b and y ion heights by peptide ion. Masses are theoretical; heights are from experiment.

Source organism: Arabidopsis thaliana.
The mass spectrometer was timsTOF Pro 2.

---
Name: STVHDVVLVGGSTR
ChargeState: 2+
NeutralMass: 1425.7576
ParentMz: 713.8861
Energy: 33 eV
mz: [788.462,738.378,425.214,576.310,477.242,639.310,887.531,1002.558,950.531,540.241,689.394]
intensity: [100,95,84,70,69,58,53,49,46,43,33]
ion: ["y8","b7","b4","y6","y5","b6","y9","y10","b9","b5","y7"]

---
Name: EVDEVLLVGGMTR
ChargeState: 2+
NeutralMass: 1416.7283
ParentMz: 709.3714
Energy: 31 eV
mz: [733.403,798.424,521.250,685.340,572.256,473.188,620.318,846.487]
intensity: [100,98,80,76,68,67,58,56]
ion: ["y7","b7","y5","b6","b5","b4","y6","y8"]

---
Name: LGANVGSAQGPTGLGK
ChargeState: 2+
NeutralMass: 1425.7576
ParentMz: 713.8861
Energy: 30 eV
mz: [629.362,374.240,512.283,915.489,855.432,1053.532,972.511,828.457,455.261,757.420,1071.579,1280.659]
intensity: [100,64,50,44,42,36,35,33,32,26,16,5]
ion: ["y7","y4","b6","y10","b10","b12","y11","y9","b5","y8","y12","b15"]

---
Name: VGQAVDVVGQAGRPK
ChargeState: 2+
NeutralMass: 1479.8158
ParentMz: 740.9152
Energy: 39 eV
mz: [1026.569,656.384,1024.542,528.325,457.288,570.288,812.474,911.542,669.357,713.405,768.425,1196.675]
intensity: [100,98,87,85,76,72,71,59,49,47,23,8]
ion: ["y10","y6","b11","y5","y4","b6","y8","y9","b7","y7","b8","y12"]

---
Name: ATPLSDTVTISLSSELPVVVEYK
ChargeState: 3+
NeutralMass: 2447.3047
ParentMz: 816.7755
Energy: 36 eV
mz: [637.356,538.287,1138.617,833.477,538.305,470.261,473.784,585.288,686.336,785.404,1162.635,1075.603,999.536,1249.667,946.561]
intensity: [100,75,75,67,60,58,58,56,55,51,48,33,30,30,23]
ion: ["y5","y4","y21²⁺","y7","y9²⁺","b5","y8²⁺","b6","b7","b8","y10","y9","b10","y11","y8"]

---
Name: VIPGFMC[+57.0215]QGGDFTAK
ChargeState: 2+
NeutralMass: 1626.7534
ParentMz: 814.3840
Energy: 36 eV
mz: [466.266,695.336,983.425,1415.608,1114.466,319.198]
intensity: [100,100,48,47,35,25]
ion: ["y4","y7","y9","y13","y10","y3"]

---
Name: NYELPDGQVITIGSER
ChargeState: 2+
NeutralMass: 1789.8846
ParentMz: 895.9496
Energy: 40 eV
mz: [407.156,520.240,1059.579,1271.659,1002.558,1384.743,662.347,775.431,278.114,874.499,561.299,617.293,789.341,1174.606,448.215,1016.468]
intensity: [100,78,71,59,57,55,52,51,47,41,41,41,39,37,31,31]
ion: ["b3","b4","y10","y12","y9","y13","y6","y7","b2","y8","y5","b5","b7","y11","y4","b9"]

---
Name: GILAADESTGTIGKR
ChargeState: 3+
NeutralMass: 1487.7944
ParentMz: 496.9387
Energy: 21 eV
mz: [659.852,567.791,1134.575,603.310,532.273,732.436,819.468,948.511]
intensity: [100,76,54,50,45,44,36,33]
ion: ["y13²⁺","y11²⁺","y11","y12²⁺","y10²⁺","y7","y8","y9"]

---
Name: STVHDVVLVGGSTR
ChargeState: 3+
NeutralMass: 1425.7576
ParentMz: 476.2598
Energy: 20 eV
mz: [477.242,576.306,576.310,851.462,276.167,639.310,420.220,738.378,540.241,689.394]
intensity: [100,61,44,36,36,33,31,31,27,17]
ion: ["y5","b12²⁺","y6","b8","y2","b6","y4","b7","b5","y7"]

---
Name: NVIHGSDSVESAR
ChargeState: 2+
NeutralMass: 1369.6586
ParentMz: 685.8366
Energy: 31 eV
mz: [561.299,464.262,907.412,850.390,1044.470,1157.555,1038.485,608.315]
intensity: [100,92,82,71,64,64,61,47]
ion: ["y5","b4","y9","y8","y10","y11","b10","b6"]

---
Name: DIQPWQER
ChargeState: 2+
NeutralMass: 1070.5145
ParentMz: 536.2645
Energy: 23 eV
mz: [715.352,454.230,432.220,357.177,618.299,843.411]
intensity: [100,43,43,39,13,11]
ion: ["y5","b4","y3","b3","y4","y6"]

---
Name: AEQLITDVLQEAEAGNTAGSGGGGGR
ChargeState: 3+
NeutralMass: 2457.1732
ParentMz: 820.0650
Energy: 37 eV
mz: [604.280,509.737,442.230,555.314,656.361,329.146,738.327,1218.546,460.226,947.429,1240.642,870.457,890.407,1018.466,771.388,675.317,1111.599,776.365,574.258,952.441]
intensity: [100,86,74,68,67,58,55,50,48,45,44,42,39,36,33,32,30,29,23,23]
ion: ["y8","y13²⁺","b4","b5","b6","b3","y17²⁺","y15","y6","y12","b11","b8","y11","y13","b7","y9","b10","y10","y14²⁺","y21²⁺"]

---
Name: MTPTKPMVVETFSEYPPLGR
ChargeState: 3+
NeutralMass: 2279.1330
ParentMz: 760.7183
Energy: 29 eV
mz: [1024.530,702.393,442.277,539.330,608.309,861.432,697.851,831.436,1114.563,1362.680,871.412,918.468,725.359,1215.611,787.384,789.881]
intensity: [100,78,76,74,63,60,57,47,38,32,29,26,16,13,11,5]
ion: ["y18²⁺","y6","y4","y5","b11²⁺","y15²⁺","y12²⁺","y7","b10","b12","b15²⁺","y8","b13²⁺","b11","b7","b14²⁺"]